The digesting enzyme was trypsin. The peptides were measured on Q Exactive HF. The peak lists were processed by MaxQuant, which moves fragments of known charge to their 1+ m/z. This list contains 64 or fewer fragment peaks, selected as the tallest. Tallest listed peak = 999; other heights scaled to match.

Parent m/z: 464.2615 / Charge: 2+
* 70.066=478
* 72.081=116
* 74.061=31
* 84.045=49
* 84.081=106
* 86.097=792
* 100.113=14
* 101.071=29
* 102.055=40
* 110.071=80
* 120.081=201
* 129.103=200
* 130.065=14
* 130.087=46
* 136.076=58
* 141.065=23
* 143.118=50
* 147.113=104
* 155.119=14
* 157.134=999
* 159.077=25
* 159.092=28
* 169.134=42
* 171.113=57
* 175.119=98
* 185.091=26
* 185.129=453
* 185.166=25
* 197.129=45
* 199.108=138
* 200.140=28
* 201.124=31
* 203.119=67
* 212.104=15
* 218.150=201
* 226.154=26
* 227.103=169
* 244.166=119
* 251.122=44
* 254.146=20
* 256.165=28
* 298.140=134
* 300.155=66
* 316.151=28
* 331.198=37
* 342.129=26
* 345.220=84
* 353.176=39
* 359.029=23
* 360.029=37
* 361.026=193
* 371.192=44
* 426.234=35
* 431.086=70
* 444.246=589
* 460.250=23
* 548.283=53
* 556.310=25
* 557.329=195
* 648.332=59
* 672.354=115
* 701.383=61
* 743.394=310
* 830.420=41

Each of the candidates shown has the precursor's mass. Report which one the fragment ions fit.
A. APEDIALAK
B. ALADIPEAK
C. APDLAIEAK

Candidate B. b and y ions matched to peaks: 3 for A, 9 for B and 2 for C.

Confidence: firm, 99%
Annotated peaks:
147.113 → y1
218.150 → y2
444.246 → y4
557.329 → y5
672.354 → y6
743.394 → y7
185.129 → b2
256.165 → b3
371.192 → b4
129.103 → y1-H2O
130.087 → y1-NH3
200.140 → y2-H2O
201.124 → y2-NH3
426.234 → y4-H2O
157.134 → a2
199.108 → internal PE-CO
227.103 → internal PE
298.140 → internal PEA
300.155 → internal LAD
70.066 → imm P
84.045 → imm E-H2O
84.081 → imm K-NH3
86.097 → imm L/I
102.055 → imm E